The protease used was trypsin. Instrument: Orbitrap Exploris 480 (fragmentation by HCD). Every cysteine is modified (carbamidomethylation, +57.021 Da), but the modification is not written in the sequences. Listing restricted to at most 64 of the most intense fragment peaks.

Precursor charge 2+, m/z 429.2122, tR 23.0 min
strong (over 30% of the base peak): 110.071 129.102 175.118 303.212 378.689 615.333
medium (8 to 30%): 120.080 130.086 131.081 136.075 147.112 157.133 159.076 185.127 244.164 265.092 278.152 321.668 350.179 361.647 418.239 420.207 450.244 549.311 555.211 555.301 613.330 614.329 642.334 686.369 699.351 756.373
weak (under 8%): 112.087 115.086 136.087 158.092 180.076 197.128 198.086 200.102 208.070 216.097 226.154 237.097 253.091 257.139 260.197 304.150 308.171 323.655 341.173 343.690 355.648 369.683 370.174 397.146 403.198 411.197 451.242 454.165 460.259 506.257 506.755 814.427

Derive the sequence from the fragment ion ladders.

Converting the precursor at m/z 429.2122 (2+) to neutral mass gives 856.410 Da.

Here is the y series, read from the C-terminus and starting from water plus a proton (19.018):
y1 175.118: +156.100 = R
y2 303.212: +128.094 = K
y3 418.239: +115.027 = D
y4 555.301: +137.062 = H
y5 642.334: +87.033 = S
y6 699.351: +57.017 = G
y7 756.373: +57.022 = G
From the last y ion to the whole peptide (MH+): 101.04 = T

b series, reading in from the N-terminus, initial value a proton (1.007):
b2 159.076: +158.069 = perhaps A + S, or G + T (order unknown)
b3 216.097: +57.021 = G
b(n) 555.211: +339.114 = an open gap
Between the last b ion and the whole peptide (MH+ - H2O): 284.20 = perhaps K + R (order unknown)

The spectrum is assigned to TGGSHDKR, calculated mass 856.415 Da.

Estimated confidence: high, 99%
Fragment assignments:
- Imm-H, 110.071
- Imm-R-17, 112.087
- a2, 131.081
- y1-17, 158.092
- b2, 159.076
- y1, 175.118
- b3-18, 198.086
- b3, 216.097
- HD internal, 253.091
- y4^2, 278.152
- y2, 303.212
- y5^2, 321.668
- y6-18^2, 341.173
- y6^2, 350.179
- y7-18^2, 369.683
- y7-17^2, 370.174
- y7^2, 378.689
- GSHD internal, 397.146
- y3, 418.239
- p-18^2, 420.207
- b6, 555.211
- y4, 555.301
- y5, 642.334
- y6, 699.351
- y7, 756.373